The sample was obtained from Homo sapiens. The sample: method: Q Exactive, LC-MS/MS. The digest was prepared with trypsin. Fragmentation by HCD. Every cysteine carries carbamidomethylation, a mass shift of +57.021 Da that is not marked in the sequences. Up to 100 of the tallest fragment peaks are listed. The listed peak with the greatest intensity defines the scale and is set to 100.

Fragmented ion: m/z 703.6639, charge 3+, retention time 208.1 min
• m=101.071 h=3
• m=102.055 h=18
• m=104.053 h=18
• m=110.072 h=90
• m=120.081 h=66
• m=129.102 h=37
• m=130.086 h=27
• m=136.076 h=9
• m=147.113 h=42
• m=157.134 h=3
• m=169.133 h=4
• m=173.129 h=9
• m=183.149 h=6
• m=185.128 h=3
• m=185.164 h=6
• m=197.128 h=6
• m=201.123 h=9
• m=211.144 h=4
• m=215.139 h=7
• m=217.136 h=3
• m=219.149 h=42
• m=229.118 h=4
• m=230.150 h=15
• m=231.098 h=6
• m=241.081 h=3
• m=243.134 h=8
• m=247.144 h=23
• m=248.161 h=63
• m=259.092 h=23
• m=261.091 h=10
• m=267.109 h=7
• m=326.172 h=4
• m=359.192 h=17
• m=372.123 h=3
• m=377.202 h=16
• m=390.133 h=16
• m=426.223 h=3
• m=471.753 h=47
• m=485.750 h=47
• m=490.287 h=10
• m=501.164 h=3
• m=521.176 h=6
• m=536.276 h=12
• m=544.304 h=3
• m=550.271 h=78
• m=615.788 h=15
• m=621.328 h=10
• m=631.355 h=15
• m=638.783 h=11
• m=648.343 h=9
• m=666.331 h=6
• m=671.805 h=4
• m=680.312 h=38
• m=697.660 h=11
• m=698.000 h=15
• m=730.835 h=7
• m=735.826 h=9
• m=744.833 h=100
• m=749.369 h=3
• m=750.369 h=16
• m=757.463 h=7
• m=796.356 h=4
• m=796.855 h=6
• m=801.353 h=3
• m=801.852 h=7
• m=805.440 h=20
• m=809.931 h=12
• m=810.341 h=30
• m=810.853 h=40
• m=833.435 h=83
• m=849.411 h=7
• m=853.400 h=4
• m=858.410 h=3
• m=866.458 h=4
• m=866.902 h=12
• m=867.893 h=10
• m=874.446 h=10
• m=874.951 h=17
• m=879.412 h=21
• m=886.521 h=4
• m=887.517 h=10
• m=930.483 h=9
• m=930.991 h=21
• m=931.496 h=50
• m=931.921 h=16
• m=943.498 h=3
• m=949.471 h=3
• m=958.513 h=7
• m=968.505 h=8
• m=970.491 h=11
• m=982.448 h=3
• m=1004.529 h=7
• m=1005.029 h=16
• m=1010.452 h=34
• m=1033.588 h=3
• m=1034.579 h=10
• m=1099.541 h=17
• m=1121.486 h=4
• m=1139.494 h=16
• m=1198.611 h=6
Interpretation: FVLRDAMHEMEEMIETK, 99%
Modifications: none | Precursor mass error: -2.0 ppm | Share of listed intensity explained: 71% | Bonds covered: 12 of 16 | Protein: Nucleolar protein 14 (NOP14, P78316) | Residues: 519-535 | Species: Homo sapiens | Order not fixed by the main ion series: F1-V2, L3-D5, A6-M7
Explained peaks:
y1 +K	147.113
y2 +T	248.161
y3 +E	377.202
y4 +I	490.287
y5 +M	621.328
y6 +E	750.369
y7 +E	879.412
y8 +M	1010.452
y9 +E	1139.494
y10++ +H	638.783
y15++	931.921
b2 +FV	247.144
b5 +LRD	631.355
b7 +AM	833.435
b8 +H	970.491
b8++	485.750
b9 +E	1099.541
b9++	550.271
b10++ +M	615.788
b11++ +E	680.312
b12++ +E	744.833
b14++ +MI	866.902
y1-H2O	129.102
y1-NH3	130.086
y2-H2O	230.150
y3-H2O	359.192
y9-H2O	1121.486
b11-NH3++	671.805
b12-H2O++	735.826
b13-H2O++	801.353
a2	219.149
a7	805.440
prec-H2O+++	697.660
IE-CO internal	215.139
ET internal	231.098
EE-H2O internal	241.081
IE internal	243.134
EE internal	259.092
EM internal	261.091
HE internal	267.109
EME-H2O internal	372.123
EME internal	390.133
MEEM internal	521.176
immonium E	102.055
immonium M	104.053
immonium H	110.072
immonium F	120.081
prec-H2O+++ isotope	698.000
b13-H2O++ isotope	801.852